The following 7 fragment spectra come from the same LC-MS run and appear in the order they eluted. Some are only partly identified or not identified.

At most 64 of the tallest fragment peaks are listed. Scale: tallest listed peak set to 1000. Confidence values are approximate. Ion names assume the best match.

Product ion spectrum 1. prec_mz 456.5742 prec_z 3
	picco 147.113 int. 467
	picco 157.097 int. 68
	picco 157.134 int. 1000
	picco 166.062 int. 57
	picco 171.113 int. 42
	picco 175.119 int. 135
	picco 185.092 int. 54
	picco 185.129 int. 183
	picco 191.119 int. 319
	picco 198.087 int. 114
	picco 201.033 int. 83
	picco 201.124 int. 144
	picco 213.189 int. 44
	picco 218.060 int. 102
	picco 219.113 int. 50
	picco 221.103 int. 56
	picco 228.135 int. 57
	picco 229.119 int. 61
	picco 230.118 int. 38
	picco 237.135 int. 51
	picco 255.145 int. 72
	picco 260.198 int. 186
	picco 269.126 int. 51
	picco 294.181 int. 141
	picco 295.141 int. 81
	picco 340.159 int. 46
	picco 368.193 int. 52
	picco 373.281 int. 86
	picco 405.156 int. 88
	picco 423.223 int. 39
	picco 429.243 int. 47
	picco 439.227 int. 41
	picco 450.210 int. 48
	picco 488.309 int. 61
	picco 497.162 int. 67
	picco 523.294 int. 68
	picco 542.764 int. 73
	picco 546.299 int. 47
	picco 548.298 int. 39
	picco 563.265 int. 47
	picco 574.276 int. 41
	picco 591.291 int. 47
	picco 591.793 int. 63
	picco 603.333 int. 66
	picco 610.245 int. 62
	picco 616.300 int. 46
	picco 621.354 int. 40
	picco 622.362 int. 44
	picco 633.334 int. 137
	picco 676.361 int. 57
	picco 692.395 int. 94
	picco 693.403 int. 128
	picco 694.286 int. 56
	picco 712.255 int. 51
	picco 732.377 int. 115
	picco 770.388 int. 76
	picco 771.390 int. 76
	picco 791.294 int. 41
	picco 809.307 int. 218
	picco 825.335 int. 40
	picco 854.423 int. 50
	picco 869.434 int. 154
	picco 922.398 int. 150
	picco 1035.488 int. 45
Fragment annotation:
- 147.11: y1 +K
- 260.20: y2 +L
- 373.28: y3 +I
- 488.31: y4 +D
- 603.33: y5 +D
- 732.38: y6 +E
- 869.43: y7 +H
- 542.76: y9^2+ +SQ
- 591.29: y10^2+ +P
- 185.13: b2 +AL
- 157.13: a2
- 450.21: internal-PSQH
- 497.16: internal-HEDD
- 591.79: y10^2+ iso1
Hits:
* ALPSQHEDDILK picked at isotope +2 (almost certain, 99%)
Modifications: none; Share of listed intensity explained: 41%; Bond coverage: 9 of 11; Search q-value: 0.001

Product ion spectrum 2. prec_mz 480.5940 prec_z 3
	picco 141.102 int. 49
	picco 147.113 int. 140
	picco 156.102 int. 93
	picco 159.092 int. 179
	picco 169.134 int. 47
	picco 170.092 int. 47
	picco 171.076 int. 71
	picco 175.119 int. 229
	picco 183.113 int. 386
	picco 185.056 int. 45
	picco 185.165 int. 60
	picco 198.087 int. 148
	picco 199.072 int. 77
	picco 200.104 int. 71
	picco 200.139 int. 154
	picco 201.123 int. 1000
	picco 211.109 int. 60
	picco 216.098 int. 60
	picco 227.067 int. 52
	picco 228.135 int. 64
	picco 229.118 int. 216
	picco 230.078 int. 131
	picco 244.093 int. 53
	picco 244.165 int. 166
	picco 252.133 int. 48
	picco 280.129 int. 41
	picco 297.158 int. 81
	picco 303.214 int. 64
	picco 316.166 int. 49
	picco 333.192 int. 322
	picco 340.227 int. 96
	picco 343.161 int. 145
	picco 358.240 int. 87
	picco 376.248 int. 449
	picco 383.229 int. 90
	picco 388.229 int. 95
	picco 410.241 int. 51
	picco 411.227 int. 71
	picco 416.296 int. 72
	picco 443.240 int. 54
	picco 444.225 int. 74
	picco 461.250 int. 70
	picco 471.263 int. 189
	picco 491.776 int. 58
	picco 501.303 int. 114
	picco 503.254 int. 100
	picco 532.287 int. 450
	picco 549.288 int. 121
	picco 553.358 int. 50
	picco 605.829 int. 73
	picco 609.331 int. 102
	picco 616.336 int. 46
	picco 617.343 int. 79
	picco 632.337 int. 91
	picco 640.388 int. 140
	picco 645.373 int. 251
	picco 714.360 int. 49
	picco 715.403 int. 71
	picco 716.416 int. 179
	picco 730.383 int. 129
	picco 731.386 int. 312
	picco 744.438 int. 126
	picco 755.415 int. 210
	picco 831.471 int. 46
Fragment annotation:
- 175.12: y1 +R
- 303.21: y2 +K
- 416.30: y3 +L
- 553.36: y4 +H
- 640.39: y5 +S
- 755.42: y6 +D
- 491.78: y8^2+ +NL
- 549.29: y9^2+ +D
- 605.83: y10^2+ +L
- 229.12: b2 +EV
- 200.14: y3-17^2+
- 211.11: b2-18
- 201.12: a2
- 343.16: internal-LDN
Hits:
* EVLDNLDSHLKR picked at isotope +1 (almost certain, 99%)
Modifications: none; Share of listed intensity explained: 30%; Bond coverage: 9 of 11; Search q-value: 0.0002

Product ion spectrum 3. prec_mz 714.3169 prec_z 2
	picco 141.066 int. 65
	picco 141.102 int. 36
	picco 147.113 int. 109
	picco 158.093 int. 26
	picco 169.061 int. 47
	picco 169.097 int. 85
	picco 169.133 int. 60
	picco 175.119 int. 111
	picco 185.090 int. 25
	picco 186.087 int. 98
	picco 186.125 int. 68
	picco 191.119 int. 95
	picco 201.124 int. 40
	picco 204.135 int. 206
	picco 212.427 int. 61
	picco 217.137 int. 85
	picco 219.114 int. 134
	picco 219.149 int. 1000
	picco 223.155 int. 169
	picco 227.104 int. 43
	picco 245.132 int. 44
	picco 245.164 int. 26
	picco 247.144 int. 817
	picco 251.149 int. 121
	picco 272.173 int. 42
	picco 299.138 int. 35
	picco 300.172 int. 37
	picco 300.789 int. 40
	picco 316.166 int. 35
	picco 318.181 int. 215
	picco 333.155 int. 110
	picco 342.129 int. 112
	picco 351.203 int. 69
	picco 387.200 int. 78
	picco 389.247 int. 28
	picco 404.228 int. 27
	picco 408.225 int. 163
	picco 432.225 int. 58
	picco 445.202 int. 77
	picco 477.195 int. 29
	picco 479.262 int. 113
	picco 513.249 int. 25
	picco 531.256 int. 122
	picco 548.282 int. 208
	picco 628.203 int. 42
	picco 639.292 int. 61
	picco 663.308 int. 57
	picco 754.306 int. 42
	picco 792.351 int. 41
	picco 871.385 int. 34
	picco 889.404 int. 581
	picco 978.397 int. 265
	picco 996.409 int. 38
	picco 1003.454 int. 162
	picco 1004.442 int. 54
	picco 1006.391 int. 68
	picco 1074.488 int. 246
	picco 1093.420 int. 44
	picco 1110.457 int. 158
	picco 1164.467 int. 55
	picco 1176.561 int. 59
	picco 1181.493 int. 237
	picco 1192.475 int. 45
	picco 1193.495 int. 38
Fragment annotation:
- 147.11: y1 +K
- 204.14: y2 +G
- 351.20: y3 +F
- 408.23: y4 +G
- 479.26: y5 +A
- 639.29: y6 +C[Carbamidomethyl]
- 996.41: y9 +P[Oxidation]ED
- 1110.46: y10 +N
- 1181.49: y11 +A
- 247.14: b2 +VF
- 318.18: b3 +A
- 432.23: b4 +N
- 186.13: y2-18
- 978.40: y9-18
- 1093.42: y10-17
- 1164.47: y11-17
- 300.17: b3-18
- 219.15: a2
- 404.23: a4
- 158.09: internal-AN-28
- 186.09: internal-AN
- 191.12: internal-FA-28
- 219.11: internal-FA
- 333.16: internal-FAN
Hits:
* VFANP[Oxidation]EDC[Carbamidomethyl]AGFGK (more likely than not, 75%)
* something else (less likely, 25%)

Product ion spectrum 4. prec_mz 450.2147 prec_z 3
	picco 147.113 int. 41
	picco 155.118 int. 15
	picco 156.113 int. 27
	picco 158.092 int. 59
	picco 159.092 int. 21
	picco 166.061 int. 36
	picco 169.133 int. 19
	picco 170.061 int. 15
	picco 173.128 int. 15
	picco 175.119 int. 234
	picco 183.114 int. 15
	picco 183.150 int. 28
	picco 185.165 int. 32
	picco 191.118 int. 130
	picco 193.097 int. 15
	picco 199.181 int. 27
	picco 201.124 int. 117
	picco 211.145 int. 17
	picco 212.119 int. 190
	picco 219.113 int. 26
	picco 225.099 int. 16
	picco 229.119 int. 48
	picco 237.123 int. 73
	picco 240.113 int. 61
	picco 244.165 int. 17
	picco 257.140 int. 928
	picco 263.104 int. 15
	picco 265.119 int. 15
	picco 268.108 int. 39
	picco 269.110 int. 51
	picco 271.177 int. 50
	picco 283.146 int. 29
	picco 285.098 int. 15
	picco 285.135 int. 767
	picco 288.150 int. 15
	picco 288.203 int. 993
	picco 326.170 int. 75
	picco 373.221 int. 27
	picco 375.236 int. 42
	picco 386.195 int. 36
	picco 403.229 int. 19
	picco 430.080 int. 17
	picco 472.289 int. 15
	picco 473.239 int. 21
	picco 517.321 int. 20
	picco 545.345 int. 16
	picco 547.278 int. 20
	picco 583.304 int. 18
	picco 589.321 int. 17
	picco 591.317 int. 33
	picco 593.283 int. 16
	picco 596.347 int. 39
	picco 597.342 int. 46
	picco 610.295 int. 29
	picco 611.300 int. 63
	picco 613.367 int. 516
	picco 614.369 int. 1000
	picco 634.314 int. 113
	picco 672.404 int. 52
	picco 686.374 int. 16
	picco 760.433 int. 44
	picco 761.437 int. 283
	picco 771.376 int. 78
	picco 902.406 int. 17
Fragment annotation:
- 175.12: y1 +R
- 288.20: y2 +I
- 375.24: y3 +S
- 547.28: y5 +GN[Deamidated]
- 634.31: y6 +S
- 771.38: y7 +H
- 386.20: y7^2+
- 902.41: y8 +M
- 219.11: b2 +AF
- 158.09: y1-17
- 271.18: y2-17
- 473.24: y4-17
- 237.12: y4-17^2+
- 191.12: a2
Hits:
* AFDLMHSGN[Deamidated]SIR (almost certain, 98%)
Modifications: deamidation on N9; Precursor mass error: -1.4 ppm; Share of listed intensity explained: 27%; Bond coverage: 8 of 11; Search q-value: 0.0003

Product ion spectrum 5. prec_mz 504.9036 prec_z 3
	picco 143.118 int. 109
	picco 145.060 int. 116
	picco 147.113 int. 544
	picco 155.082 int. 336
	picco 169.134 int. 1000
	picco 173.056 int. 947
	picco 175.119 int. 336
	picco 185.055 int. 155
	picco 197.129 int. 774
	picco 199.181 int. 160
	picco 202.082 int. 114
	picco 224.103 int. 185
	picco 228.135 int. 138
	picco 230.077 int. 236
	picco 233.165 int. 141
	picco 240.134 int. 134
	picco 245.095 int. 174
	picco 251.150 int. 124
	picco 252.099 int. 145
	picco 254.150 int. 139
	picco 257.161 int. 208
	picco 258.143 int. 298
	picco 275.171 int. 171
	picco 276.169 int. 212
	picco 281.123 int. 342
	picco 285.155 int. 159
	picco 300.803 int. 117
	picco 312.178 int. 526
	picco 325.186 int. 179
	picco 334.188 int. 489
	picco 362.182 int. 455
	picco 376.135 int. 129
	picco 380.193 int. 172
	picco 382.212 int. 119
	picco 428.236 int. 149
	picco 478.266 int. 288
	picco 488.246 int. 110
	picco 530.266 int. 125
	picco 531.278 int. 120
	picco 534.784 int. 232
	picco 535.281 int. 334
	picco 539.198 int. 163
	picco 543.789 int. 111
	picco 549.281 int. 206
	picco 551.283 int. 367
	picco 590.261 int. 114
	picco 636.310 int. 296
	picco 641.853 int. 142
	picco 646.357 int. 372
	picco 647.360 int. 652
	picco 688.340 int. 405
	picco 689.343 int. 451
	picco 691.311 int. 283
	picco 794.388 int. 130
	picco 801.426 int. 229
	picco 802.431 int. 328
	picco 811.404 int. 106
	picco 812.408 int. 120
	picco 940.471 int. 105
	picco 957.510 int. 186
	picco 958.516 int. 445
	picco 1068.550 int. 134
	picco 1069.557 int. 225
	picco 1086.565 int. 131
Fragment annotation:
- 175.12: y1 +R
- 312.18: y2 +H
- 590.26: y4 +YD
- 691.31: y5 +T
- 245.10: b2 +PM[Oxidation]
- 376.14: b3 +M
- 539.20: b4 +Y
Hits:
* PM[Oxidation]MYVALTYDHR (more likely than not, 65%)
* P[Oxidation]MMYVALTYDHR (less likely, 5%)
* something else (less likely, 30%)

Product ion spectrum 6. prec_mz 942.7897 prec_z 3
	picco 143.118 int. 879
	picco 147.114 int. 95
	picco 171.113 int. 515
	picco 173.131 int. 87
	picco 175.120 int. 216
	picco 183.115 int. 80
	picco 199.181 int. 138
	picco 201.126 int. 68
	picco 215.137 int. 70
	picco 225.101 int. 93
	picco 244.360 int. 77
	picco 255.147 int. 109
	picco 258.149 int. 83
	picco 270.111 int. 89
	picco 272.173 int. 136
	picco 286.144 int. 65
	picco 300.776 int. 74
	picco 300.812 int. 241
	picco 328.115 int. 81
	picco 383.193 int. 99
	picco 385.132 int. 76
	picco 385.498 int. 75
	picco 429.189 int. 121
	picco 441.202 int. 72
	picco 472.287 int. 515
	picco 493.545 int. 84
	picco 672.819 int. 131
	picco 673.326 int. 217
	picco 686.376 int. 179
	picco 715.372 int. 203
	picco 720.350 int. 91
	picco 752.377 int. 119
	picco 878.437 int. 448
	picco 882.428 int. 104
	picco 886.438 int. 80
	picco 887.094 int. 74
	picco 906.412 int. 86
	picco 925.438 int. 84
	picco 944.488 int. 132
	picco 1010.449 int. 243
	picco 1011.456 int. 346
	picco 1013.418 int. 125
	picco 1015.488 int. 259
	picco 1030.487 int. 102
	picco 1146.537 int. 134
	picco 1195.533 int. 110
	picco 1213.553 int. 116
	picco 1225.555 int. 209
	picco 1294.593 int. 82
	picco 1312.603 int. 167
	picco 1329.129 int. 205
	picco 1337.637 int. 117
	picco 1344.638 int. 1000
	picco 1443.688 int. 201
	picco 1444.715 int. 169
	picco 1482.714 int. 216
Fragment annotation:
- 175.12: y1 +R
- 272.17: y2 +P
- 472.29: y4 +SL
- 715.37: y6 +QD
- 878.44: y7 +Y
- 1015.49: y8 +H
- 1146.54: y9 +M
- 1344.64: y11 +PT
- 672.82: y11^2+
- 1443.69: y12 +V
- 171.11: b2 +AV
- 258.15: b3 +S
- 1482.71: b14
- 255.15: y2-17
- 882.43: y15-17^2+
- 143.12: a2
- 270.11: internal-GPD
- 328.12: internal-PDD
- 429.19: internal-HYQ
Hits:
* AVSGPDDYLQHSIVPTMHYQDSLPR (highly likely, 90%)
Modifications: none; Precursor mass error: +1.1 ppm; Share of listed intensity explained: 54%; Bond coverage: 11 of 24; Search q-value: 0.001; Termini: one end was not made by the enzyme

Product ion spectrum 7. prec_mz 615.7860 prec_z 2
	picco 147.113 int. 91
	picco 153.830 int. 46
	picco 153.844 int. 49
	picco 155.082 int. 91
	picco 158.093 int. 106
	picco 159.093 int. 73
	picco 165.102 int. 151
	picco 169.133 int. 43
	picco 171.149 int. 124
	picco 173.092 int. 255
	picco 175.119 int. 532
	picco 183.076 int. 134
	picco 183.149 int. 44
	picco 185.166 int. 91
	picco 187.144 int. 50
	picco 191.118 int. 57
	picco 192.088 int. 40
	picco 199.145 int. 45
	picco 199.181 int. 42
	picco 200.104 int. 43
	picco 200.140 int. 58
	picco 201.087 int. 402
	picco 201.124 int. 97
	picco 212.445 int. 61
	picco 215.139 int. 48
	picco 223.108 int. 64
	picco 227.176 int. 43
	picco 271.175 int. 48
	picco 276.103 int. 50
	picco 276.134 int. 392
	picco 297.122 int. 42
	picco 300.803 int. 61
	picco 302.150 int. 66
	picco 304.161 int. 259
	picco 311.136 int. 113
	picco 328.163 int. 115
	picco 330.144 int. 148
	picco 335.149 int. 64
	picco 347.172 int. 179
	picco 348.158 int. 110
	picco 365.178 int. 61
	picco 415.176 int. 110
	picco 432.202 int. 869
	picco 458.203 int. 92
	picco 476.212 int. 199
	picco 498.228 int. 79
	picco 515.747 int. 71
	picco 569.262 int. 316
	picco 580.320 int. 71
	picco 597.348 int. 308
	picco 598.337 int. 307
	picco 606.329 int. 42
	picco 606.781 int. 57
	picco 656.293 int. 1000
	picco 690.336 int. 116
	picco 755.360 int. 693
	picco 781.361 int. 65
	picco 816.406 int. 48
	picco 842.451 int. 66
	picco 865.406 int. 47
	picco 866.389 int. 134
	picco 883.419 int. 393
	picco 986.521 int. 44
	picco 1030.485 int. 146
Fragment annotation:
- 175.12: y1 +R
- 335.15: y2 +C[Carbamidomethyl]
- 432.20: y3 +P
- 569.26: y4 +H
- 656.29: y5 +S
- 755.36: y6 +V
- 883.42: y7 +Q
- 1030.49: y8 +F
- 515.75: y8^2+
- 201.09: b2 +EA
- 348.16: b3 +F
- 476.21: b4 +Q
- 158.09: y1-17
- 415.18: y3-17
- 865.41: y7-18
- 866.39: y7-17
- 183.08: b2-18
- 330.14: b3-18
- 458.20: b4-18
- 781.36: b7-18
- 173.09: a2
- 606.78: precursor-18^2+
- 276.13: internal-FQ
- 347.17: internal-AFQ
Hits:
* EAFQVSHPC[Carbamidomethyl]R (almost certain, 99%)
Modifications: carbamidomethylation on C9; Precursor mass error: -3.0 ppm; Share of listed intensity explained: 66%; Bond coverage: 8 of 9; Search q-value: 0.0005; Termini: one end was not made by the enzyme

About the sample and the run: Species of origin: Rattus norvegicus. Experimental condition: strain: Sprague-Dawley; material: liver; treatment: disulfiram; dose: 100 mg/kg body weight; medium: standard diet; time: 12 weeks. The digestion used trypsin. MS/MS on Q Exactive, fragmentation by HCD.